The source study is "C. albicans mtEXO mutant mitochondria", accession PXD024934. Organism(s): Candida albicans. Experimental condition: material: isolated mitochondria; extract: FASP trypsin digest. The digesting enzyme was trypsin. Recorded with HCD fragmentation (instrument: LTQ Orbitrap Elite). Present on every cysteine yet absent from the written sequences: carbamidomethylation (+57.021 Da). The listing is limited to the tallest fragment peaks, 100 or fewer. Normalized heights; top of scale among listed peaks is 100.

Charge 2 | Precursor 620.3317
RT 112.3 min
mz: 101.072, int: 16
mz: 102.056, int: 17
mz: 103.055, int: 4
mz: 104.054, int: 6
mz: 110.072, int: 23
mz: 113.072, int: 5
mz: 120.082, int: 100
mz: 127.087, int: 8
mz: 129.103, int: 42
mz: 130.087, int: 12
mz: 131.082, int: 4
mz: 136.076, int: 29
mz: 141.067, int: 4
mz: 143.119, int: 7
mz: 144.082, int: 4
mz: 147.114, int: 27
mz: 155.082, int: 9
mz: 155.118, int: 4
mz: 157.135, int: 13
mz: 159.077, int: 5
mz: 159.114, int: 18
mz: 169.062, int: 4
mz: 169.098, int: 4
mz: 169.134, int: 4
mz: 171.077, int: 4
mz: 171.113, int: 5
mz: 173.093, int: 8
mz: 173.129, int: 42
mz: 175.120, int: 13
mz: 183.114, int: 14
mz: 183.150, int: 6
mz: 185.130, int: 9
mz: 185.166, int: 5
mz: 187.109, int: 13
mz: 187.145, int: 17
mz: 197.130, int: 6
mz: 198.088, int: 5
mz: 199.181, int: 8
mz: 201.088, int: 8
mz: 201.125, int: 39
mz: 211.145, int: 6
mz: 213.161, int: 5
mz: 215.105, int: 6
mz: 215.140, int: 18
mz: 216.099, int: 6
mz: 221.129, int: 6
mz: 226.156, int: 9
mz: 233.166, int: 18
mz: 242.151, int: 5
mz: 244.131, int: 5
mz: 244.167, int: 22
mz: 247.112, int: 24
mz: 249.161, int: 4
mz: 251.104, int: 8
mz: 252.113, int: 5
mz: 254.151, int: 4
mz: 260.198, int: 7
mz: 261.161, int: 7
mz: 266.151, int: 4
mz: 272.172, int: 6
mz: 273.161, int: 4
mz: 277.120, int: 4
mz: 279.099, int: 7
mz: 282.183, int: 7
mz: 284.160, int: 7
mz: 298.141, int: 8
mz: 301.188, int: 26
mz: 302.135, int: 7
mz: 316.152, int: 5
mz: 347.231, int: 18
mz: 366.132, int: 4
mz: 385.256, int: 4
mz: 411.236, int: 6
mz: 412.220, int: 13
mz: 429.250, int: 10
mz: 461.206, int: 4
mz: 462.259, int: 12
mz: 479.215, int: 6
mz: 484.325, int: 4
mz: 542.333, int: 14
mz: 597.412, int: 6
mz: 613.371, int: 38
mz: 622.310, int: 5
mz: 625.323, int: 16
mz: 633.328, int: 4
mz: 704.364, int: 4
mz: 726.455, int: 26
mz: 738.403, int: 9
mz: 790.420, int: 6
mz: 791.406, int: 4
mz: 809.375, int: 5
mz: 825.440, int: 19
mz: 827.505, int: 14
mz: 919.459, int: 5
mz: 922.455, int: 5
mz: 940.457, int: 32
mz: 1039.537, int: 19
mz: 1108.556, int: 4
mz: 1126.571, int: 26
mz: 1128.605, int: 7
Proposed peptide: ISVDSLYDSLK
How sure: 0.99
PTMs: none; Molecular formula: C55H90N12O20; Error: +7.6 ppm; Share of listed intensity explained: 32%; Organism: Candida albicans; Measured neutral mass: 1238.649 Da; Residues whose order the peaks leave open: V3-D4
Peaks accounted for: 147.114 is y1 | 260.198 is y2 | 347.231 is y3 | 462.259 is y4 | 625.323 is y5 | 738.403 is y6 | 825.440 is y7 | 1039.537 is y9 | 1126.571 is y10 | 201.125 is b2 | 129.103 is y1-18 | 130.087 is y1-17 | 922.455 is y8-18 | 1108.556 is y10-18 | 183.114 is b2-18 | 282.183 is b3-18 | 173.129 is a2 | 298.141 is int(DSL-18) | 302.135 is int(SVD) | 316.152 is int(DSL) | 366.132 is int(YDS) | 479.215 is int(DSLY) | 136.076 is imm Y